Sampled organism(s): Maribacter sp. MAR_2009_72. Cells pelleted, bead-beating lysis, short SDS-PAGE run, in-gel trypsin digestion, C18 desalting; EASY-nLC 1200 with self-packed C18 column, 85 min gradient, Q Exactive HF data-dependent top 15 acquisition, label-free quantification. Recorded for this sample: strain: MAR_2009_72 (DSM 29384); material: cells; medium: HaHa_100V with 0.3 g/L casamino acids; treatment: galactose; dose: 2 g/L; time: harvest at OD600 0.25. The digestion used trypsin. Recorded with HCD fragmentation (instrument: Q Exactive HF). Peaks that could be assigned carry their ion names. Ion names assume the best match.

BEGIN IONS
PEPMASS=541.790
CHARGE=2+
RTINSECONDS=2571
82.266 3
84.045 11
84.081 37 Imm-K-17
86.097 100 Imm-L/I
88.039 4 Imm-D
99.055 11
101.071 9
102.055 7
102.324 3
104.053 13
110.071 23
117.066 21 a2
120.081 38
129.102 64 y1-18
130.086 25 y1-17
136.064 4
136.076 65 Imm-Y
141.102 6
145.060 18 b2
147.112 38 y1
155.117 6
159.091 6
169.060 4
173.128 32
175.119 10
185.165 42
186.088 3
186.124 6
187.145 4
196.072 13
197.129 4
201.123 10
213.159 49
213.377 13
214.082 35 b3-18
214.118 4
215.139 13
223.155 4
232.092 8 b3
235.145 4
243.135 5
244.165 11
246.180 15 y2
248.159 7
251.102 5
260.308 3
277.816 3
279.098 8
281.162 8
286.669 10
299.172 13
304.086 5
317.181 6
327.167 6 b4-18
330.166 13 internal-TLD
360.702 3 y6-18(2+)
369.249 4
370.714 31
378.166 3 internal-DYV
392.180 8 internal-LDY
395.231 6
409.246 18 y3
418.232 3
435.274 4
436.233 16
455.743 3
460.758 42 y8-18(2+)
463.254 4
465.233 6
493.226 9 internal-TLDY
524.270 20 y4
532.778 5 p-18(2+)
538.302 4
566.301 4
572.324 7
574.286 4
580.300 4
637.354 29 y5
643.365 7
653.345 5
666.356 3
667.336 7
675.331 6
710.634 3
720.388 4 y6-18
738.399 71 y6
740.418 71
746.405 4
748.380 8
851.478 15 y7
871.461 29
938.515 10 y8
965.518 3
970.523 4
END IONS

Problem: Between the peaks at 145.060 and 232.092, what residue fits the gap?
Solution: The gap amounts to 87.032; the matching residue is serine (S) at residue mass 87.032.

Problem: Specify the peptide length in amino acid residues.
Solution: Length: 10 residues.

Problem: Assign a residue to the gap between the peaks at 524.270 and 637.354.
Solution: The interval measures 113.084 and matches leucine or isoleucine (L/I), residue mass 113.084.

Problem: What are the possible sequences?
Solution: {"GSSLTLDYVK": 0.99}
Likely also present: IVMPAHFLR, 2+, precursor 542.31. Ions: y1 175.119, b2 213.159, y4 572.324, y5 643.365, y6 740.418, y7 871.461, y8 970.523